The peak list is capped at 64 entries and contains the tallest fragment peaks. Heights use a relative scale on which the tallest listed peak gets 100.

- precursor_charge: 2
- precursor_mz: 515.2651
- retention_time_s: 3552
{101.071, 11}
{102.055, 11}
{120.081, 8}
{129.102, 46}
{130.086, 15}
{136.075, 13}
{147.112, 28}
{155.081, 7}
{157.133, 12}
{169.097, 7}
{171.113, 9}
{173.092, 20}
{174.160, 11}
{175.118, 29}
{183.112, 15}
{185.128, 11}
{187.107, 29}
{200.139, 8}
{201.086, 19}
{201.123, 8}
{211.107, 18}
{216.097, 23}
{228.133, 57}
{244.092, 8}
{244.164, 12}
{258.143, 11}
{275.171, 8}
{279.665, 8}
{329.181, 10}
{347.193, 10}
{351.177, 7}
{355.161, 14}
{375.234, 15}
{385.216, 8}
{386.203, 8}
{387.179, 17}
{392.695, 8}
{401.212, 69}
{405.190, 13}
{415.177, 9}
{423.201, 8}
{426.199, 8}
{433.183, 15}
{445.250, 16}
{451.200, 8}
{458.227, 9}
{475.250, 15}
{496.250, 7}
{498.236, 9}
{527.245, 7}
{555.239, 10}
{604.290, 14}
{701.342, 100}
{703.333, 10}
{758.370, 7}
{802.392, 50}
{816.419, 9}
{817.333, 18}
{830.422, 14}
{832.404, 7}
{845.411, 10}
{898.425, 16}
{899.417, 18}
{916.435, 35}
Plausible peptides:
* INTPEQAEK (99%)
Mods: none
Precursor mass error: +1.8 ppm
Intensity explained: 55%
Cleavages seen: 7 of 8
Protein match: 2,4-dienoyl-CoA reductase (VC_1993, Q9KQK5)
Position in protein: 289-297
Neutral mass: 1028.516 Da
Annotation: 101.071 = immonium Q | 102.055 = immonium E | 129.102 = y(1)-H2O | 130.086 = y(1)-NH3 | 147.112 = y(1) | 173.092 = int(AE-CO) | 200.139 = a(2) | 201.086 = int(AE) | 211.107 = b(2)-NH3 | 216.097 = int(NT) | 228.133 = b(2) | 258.143 = y(2)-H2O | 329.181 = b(3) | 347.193 = y(3) | 351.177 = y(6)++ | 355.161 = int(PEQ) | 392.695 = y(7)-H2O++ | 426.199 = int(PEQA) | 458.227 = y(4)-NH3 | 475.250 = y(4) | 555.239 = int(PEQAE) | 604.290 = y(5) | 701.342 = y(6) | 802.392 = y(7) | 898.425 = y(8)-H2O | 899.417 = y(8)-NH3 | 916.435 = y(8)

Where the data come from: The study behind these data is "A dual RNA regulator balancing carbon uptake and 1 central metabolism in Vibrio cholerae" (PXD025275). Derived from Vibrio cholerae O1 biovar El Tor str. N16961. Sample details: material: cell lysate immunoprecipitate; genotype: wild type with SPA-tagged vcdP over-expression plasmid; treatment: anti-FLAG pull-down; medium: LB; time: mid-log phase. Protease: trypsin. Peptides were fragmented with HCD and the spectra were recorded on Q Exactive Plus.